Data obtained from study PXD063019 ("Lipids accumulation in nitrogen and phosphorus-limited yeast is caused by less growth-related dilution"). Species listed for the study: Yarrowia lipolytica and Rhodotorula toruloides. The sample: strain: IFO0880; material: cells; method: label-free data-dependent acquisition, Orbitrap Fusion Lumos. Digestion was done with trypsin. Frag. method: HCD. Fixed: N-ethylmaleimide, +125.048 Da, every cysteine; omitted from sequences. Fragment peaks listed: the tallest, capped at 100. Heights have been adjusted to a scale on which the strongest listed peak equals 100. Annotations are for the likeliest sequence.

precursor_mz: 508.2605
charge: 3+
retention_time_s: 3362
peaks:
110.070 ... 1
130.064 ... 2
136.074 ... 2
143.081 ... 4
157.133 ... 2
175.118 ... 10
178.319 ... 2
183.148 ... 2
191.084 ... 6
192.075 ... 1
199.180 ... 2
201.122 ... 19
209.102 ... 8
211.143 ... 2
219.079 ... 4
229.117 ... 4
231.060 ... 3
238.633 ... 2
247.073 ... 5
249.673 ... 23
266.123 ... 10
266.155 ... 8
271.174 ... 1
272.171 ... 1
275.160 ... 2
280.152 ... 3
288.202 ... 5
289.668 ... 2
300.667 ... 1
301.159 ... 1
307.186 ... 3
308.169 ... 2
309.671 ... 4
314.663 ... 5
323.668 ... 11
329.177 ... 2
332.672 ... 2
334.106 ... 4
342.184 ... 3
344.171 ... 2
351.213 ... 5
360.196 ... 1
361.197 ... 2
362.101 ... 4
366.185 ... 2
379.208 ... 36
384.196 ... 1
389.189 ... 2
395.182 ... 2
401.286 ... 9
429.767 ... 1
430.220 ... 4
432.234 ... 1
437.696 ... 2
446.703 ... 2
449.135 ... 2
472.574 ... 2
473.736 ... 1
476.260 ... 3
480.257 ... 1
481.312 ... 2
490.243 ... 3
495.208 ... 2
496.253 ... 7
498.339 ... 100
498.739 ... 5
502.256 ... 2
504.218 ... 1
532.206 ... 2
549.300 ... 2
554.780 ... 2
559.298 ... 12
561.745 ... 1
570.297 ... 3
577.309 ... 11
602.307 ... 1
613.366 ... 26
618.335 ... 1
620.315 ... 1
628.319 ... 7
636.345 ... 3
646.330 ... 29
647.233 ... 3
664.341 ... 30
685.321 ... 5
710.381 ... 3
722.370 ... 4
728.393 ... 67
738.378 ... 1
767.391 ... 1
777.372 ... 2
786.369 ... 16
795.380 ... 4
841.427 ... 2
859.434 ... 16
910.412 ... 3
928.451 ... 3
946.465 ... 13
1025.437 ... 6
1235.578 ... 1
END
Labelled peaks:
175.118  y1
288.202  y2
401.286  y3
498.339  y4
249.673  y4 2+
613.366  y5
307.186  y5 2+
728.393  y6
859.434  y7
430.220  y7 2+
946.465  y8
473.736  y8 2+
209.102  b2
266.123  b3
379.208  b4
476.260  b5
238.633  b5 2+
577.309  b6
664.341  b7
332.672  b7 2+
795.380  b8
910.412  b9
1025.437  b10
561.745  b11 2+
1235.578  b12
271.174  y2-NH3
481.312  y4-NH3
710.381  y6-H2O
841.427  y7-H2O
928.451  y8-H2O
361.197  b4-H2O
559.298  b6-H2O
280.152  b6-H2O 2+
646.330  b7-H2O
323.668  b7-H2O 2+
777.372  b8-H2O
389.189  b8-H2O 2+
446.703  b9-H2O 2+
504.218  b10-H2O 2+
351.213  a4
636.345  a7
502.256  precursor-H2O 3+
183.148  int. LP-CO
191.084  int. SM-CO
211.143  int. LP
219.079  int. SM
231.060  int. DD
247.073  int. MD
308.169  int. HGL
334.106  int. SMD
362.101  int. MDD
449.135  int. SMDD
532.206  int. PTSMD
647.233  int. PTSMDD
110.070  Imm-H
Sequence: AHGLPTSMDDPLIR, probability 99%
Mods: none | Molecular formula: C65H107N19O21S | Intensity explained: 78% | Measured neutral mass: 1521.760 Da | Order taken from the database: A1-H2